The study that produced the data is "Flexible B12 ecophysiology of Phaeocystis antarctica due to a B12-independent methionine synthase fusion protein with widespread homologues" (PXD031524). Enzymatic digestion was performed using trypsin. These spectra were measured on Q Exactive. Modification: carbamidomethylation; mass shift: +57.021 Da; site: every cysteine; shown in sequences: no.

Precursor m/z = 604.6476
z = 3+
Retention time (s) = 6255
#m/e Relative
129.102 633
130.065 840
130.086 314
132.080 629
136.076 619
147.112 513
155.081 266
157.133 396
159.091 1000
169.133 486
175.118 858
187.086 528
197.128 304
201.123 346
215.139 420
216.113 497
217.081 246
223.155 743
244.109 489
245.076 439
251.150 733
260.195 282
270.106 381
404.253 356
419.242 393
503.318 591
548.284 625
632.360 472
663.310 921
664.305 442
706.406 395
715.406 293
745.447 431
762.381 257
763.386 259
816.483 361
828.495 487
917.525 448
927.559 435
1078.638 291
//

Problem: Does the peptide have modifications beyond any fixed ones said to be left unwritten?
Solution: None to report.

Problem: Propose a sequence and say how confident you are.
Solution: GWGPDPVWTALEVGSIK (0.99)

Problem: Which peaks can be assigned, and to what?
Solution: 159.091 is Imm-W; 129.102 is y1-H2O; 503.318 is y5; 147.112 is y1; 216.113 is a2; 244.109 is b2; 632.360 is y6; 917.525 is y9; 745.447 is y7; 270.106 is internal GPD; 816.483 is y8; 404.253 is y4; 130.086 is y1-NH3; 260.195 is y2

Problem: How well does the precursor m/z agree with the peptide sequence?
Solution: Computed m/z 604.6491, giving -2.4 ppm error.

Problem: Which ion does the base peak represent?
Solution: m/z 159.091, ion Imm-W, the immonium ion of tryptophan.